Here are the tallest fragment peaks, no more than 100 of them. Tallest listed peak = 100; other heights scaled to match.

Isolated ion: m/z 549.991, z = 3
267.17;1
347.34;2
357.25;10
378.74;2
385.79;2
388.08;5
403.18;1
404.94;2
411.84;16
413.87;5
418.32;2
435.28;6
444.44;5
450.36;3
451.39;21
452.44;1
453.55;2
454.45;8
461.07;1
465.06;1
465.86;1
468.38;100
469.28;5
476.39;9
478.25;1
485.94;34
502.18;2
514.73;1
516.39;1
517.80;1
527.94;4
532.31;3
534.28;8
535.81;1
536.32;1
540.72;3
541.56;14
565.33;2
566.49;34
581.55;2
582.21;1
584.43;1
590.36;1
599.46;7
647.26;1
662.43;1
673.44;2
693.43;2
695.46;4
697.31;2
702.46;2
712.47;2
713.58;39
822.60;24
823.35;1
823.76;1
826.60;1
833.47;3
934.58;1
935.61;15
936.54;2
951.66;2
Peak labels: 451.39 y1 +K(tmtpro); 566.49 y2 +D; 713.58 y3 +F; 357.25 y3 2+; 413.87 y4 2+ +I; 565.33 b2 +(tmtpro)-IF; 693.43 b3 +Q; 822.60 b4 +E; 411.84 b4 2+; 935.61 b5 +I; 468.38 b5 2+; 599.46 b7 2+ +FD; 695.46 y3-H2O; 452.44 y1 isotope; 936.54 b5 isotope
Putative IDs:
1. (tmtpro)-IFQEIFDK(tmtpro) (very strong)
Elemental formula: C66[13C]14H124N12[15N]4O20 | Cleavages seen: 6 of 7 | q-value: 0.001 | Precursor neutral mass: 1646.951 Da | Cleavage: one end was not made by the enzyme | Residues whose order the peaks leave open: I1-F2

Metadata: The sample was taken from Mus musculus. Sample conditions: material: retina; mixed conditions: nine mouse strains at 4, 12 and 18 months, both sexes, plus pooled carrier channel. The digestion used trypsin. Precursors were fragmented using CID; instrument: Orbitrap Eclipse. MS2 resolution: low (0.5 m/z tolerance).